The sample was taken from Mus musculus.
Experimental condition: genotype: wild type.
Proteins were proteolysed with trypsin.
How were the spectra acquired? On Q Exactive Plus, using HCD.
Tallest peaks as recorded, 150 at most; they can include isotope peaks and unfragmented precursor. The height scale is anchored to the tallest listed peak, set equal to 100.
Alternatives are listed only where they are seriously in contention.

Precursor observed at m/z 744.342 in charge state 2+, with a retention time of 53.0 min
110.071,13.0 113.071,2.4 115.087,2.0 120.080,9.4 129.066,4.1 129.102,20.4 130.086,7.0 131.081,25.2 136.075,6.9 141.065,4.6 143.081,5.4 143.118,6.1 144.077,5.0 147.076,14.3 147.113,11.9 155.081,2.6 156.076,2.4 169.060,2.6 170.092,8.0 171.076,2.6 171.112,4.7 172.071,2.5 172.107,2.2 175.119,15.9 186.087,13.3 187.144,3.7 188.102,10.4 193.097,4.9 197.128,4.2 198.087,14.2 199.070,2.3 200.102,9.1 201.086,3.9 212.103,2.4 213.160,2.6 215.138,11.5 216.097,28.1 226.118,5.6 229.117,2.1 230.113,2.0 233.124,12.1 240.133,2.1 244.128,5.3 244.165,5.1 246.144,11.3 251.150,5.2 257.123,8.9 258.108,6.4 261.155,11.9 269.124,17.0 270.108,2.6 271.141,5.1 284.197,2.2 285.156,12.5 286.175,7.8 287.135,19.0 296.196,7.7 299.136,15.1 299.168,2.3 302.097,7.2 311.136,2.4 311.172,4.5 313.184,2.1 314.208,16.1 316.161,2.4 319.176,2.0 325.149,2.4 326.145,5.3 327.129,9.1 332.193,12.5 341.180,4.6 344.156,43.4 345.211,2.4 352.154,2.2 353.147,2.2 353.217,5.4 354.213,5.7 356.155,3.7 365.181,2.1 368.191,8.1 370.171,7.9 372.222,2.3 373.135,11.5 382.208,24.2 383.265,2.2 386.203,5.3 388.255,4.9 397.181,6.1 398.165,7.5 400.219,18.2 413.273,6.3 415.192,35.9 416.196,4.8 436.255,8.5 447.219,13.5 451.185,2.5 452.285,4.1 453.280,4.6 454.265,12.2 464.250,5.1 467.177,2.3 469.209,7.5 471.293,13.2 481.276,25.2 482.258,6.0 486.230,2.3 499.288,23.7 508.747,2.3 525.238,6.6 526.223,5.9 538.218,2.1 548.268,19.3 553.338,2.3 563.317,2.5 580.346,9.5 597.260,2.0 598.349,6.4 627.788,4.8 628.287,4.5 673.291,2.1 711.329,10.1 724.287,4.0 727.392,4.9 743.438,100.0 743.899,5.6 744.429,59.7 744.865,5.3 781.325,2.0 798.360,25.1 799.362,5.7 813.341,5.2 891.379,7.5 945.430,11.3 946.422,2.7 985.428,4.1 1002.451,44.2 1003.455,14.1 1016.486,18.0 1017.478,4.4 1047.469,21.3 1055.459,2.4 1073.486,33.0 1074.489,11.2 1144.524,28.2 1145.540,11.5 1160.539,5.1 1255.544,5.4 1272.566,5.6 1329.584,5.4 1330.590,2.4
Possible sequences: {"(+57.02)-TGQAAGFSYTDANK": "35%"}
Identified fragments: internal AA-28 (115.09), immonium F (120.08), internal AG (129.07), y1-18 (129.10), y1-17 (130.09), a1 (131.08), immonium Y (136.08), internal AA (143.08), y1 (147.11), internal QA-28 (172.11), internal GQ (186.09), a2 (188.10), b2-18 (198.09), internal QA (200.10), b2 (216.10), y2-17 (244.13), internal GQA (257.12), y2 (261.16), internal QAA (271.14), a3 (316.16), b3-18 (326.15), b3-17 (327.13), y3 (332.19), b3 (344.16), b4-18 (397.18), b4-17 (398.17), b4 (415.19), b4 M+1 (416.20), y4 (447.22), internal YTDA (451.19), internal SYTD (467.18), b5 (486.23), b6-18 (525.24), b6-17 (526.22), y5 (548.27), y12-18(2+) (627.79), y12-18(2+) M+1 (628.29), b7-17 (673.29), y6 (711.33), y7 (798.36), y7 M+1 (799.36), y8 (945.43), y9-17 (985.43), y9 (1002.45), y9 M+1 (1003.46), y10 (1073.49), y10 M+1 (1074.49), y11 (1144.52), y12-17 (1255.54)